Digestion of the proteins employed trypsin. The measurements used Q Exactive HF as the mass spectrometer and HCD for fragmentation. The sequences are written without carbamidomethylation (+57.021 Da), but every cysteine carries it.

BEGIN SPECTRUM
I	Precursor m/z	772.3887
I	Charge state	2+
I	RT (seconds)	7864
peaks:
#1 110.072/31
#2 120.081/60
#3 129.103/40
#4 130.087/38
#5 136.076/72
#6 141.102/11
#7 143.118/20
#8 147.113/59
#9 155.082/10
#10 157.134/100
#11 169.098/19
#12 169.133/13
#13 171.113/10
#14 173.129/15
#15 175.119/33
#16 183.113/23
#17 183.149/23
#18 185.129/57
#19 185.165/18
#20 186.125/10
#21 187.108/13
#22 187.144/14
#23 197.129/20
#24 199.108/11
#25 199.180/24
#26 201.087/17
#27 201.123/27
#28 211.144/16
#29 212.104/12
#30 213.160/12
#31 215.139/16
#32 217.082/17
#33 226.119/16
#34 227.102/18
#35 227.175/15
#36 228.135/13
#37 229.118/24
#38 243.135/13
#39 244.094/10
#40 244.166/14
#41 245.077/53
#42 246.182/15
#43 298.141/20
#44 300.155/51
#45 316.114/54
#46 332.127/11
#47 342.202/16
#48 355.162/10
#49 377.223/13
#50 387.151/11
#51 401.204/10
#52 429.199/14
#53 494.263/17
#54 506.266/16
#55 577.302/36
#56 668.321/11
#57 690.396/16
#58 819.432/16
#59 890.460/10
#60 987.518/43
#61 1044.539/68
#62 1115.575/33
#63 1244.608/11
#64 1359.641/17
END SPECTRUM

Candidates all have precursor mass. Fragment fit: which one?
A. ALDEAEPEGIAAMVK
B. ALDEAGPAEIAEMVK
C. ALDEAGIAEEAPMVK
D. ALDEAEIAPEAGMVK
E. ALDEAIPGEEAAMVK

Option B.

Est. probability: 99%
Explained peaks: 129.103 -> y1-H2O; 130.087 -> y1-NH3; 141.102 -> internal PA-CO; 147.113 -> y1; 155.082 -> internal GP; 157.134 -> a2; 169.098 -> internal PA; 185.129 -> b2; 201.087 -> internal EA; 201.123 -> internal LD-CO; 215.139 -> internal EI-CO; 217.082 -> internal DE-CO; 226.119 -> internal AGP; 229.118 -> internal LD; 243.135 -> internal EI; 245.077 -> internal DE; 246.182 -> y2; 298.141 -> internal PAE; 300.155 -> b3; 316.114 -> internal DEA; 332.127 -> internal AEM; 355.162 -> internal EAGP; 377.223 -> y3; 401.204 -> a4; 429.199 -> b4; 494.263 -> y9(2+); 506.266 -> y4; 577.302 -> y5; 819.432 -> y7; 890.460 -> y8; 987.518 -> y9; 1044.539 -> y10; 1115.575 -> y11; 1244.608 -> y12; 1359.641 -> y13